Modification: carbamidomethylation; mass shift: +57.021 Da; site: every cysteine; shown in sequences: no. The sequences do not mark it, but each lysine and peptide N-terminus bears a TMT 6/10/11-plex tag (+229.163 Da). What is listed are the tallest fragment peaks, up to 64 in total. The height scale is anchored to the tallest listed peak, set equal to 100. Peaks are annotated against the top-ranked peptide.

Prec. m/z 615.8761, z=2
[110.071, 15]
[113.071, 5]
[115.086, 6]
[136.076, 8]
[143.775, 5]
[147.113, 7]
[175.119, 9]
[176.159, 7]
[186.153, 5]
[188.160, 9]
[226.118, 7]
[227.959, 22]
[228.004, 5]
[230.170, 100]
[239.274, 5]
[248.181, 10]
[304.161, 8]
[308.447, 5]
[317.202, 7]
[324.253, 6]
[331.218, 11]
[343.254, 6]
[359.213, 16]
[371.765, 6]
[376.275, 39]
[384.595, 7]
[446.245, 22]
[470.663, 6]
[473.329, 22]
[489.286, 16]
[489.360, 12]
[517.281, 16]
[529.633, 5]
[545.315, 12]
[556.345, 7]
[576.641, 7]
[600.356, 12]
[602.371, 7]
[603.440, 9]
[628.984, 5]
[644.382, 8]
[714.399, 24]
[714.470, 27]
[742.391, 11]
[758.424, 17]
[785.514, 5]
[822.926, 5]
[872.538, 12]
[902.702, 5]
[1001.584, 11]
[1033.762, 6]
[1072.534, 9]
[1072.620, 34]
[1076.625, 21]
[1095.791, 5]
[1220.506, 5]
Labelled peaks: 376.275 = y1 | 489.360 = y2 | 714.470 = y4 | 785.514 = y5 | 872.538 = y6 | 359.213 = b1 | 446.245 = b2 | 517.281 = b3 | 742.391 = b5 | 331.218 = a1 | 489.286 = a3 | 714.399 = a5 | 230.170 = cleaved tag
Assignment: ESAPQIK, 95%
Molecular formula: C49[13C]8H97N11[15N]2O16; Explained intensity: 45%; Bonds covered: 5 of 6; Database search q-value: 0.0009; Organism: Drosophila melanogaster; Neutral mass: 1229.738 Da; Stretches of unproven order: P4-Q5

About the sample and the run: Species of origin: Drosophila melanogaster. Sample details: material: embryos; time: 18-24 h after egg laying; extract: anti-HA immunoprecipitation; mixed conditions: BRWD3-HA IP and Oregon-R control IP, 3 replicates each. Proteolysis: trypsin. Instrument used: Orbitrap Fusion. Fragmentation used: HCD.